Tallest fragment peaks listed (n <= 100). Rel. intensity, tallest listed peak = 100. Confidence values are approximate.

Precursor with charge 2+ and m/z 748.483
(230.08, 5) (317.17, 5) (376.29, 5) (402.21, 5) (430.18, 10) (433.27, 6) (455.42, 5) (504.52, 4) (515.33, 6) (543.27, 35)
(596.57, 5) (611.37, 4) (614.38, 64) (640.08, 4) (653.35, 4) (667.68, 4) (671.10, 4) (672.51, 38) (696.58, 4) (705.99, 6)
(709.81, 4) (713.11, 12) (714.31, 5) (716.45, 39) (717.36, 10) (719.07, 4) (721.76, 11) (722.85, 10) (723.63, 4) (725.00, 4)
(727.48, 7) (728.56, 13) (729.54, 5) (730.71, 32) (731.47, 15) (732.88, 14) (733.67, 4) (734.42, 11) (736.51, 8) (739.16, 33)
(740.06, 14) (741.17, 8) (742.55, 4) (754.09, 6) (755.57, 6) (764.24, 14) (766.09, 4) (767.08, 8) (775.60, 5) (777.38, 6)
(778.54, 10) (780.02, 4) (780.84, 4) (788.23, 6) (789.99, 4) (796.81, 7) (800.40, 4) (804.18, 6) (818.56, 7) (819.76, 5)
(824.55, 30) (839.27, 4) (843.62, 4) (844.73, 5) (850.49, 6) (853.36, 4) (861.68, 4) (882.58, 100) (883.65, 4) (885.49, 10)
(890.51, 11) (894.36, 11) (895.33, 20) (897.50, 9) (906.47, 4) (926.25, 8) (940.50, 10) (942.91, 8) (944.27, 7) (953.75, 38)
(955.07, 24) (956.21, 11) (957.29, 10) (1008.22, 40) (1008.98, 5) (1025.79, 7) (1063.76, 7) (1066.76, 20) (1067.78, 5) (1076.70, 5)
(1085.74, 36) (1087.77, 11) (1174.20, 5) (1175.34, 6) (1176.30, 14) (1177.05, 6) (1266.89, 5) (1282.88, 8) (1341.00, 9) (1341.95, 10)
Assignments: 376.29 [y1 +K[TMT6plex]], 433.27 [y2 +G], 504.52 [y3 +A], 672.51 [y5 +PA], 882.58 [y7 +PL], 953.75 [y8 +A], 1066.76 [y9 +L], 317.17 [b1 +[TMT6plex]-S], 430.18 [b2 +L], 543.27 [b3 +L], 614.38 [b4 +A], 824.55 [b6 +PL], 1063.76 [b9 +PAA], 402.21 [a2], 515.33 [a3], 739.16 [parent-18^2], 883.65 [y7 13C], 1067.78 [y9 13C]
Possible sequences: {"[TMT6plex]-SLLAPLPAAGK[TMT6plex]": "99%"}
PTMs: a TMT 6/10/11-plex tag on the N-terminus and a TMT 6/10/11-plex tag on K11
Monoisotopic mass: 1494.9539 Da
Bonds covered: 8 of 10
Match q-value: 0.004
Source protein: Zinc finger protein 579 (ZNF579, Q8NAF0)
Location: 324-334
Protein's organism: Homo sapiens
Precursor neutral mass: 1494.951 Da
Cleavage: one end was not made by the enzyme

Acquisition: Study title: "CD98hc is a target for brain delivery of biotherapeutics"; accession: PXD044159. Sample source (organism): Homo sapiens. Peptides were generated by digestion with trypsin. Recorded with CID fragmentation (instrument: Orbitrap Fusion). Fragment m/z values are accurate only to about 0.5.